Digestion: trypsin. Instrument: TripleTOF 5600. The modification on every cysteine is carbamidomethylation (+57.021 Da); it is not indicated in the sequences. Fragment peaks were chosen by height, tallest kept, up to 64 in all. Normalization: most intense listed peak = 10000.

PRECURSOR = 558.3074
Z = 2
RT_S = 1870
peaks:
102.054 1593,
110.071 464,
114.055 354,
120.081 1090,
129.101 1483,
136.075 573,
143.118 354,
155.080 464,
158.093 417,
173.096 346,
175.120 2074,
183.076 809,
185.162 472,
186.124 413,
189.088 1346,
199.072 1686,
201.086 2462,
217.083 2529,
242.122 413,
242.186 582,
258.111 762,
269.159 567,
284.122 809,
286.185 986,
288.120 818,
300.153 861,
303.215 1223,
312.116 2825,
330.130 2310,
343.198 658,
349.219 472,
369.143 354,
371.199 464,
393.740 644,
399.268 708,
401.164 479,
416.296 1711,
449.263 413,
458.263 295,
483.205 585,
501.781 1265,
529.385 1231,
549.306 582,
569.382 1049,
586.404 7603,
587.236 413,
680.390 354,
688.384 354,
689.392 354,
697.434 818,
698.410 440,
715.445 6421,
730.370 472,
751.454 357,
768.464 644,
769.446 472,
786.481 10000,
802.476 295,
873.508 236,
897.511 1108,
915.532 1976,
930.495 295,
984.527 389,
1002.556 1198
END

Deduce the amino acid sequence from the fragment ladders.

The neutral mass is 1114.600 Da for the 2+ precursor at m/z 558.3074.

y ladder as read from the C-terminus, with water plus a proton (19.018) as the base:
y1 175.120: +156.102 = R
y2 303.215: +128.095 = K
y3 416.296: +113.081 = L/I
y4 529.385: +113.089 = L/I
y5 586.404: +57.019 = G
y6 715.445: +129.041 = E
y7 786.481: +71.036 = A
y8 915.532: +129.051 = E
y9 1002.556: +87.024 = S
Beyond the last y ion, up to the whole peptide (MH+): 113.05 = A with the terminal +42.01

b series, reading in from the N-terminus, initial value a proton (1.007):
b1 114.055: +113.048 = A with the terminal +42.01
b2 201.086: +87.031 = S
b3 330.130: +129.044 = E
b4 401.164: +71.034 = A
b 587.236: +186.072 = a gap that may be W, or A + D, or E + G (this step gives no order)

The match is [Acetyl]-ASEAEGLLKR (calculated mass 1114.598 Da). The ladders do not distinguish L from I.

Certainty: 0.99
Ion assignments:
- E immonium, 102.054
- b1, 114.055
- y1-17, 158.093
- y1, 175.120
- b2-18, 183.076
- int. SE-28, 189.088
- int. SE-18, 199.072
- b2, 201.086
- int. SE, 217.083
- int. LK, 242.186
- int. AEG, 258.111
- y2-17, 286.185
- int. SEA, 288.120
- int. EGL, 300.153
- y2, 303.215
- b3-18, 312.116
- b3, 330.130
- y6-18^2, 349.219
- y7^2, 393.740
- y3-17, 399.268
- b4, 401.164
- y3, 416.296
- y8-18^2, 449.263
- y8^2, 458.263
- y9^2, 501.781
- y4, 529.385
- precursor-18^2, 549.306
- y5-17, 569.382
- y5, 586.404
- b6, 587.236
- y6-18, 697.434
- y6-17, 698.410
- y6, 715.445
- y7-18, 768.464
- y7-17, 769.446
- y7, 786.481
- y8-18, 897.511
- y8, 915.532
- y9, 1002.556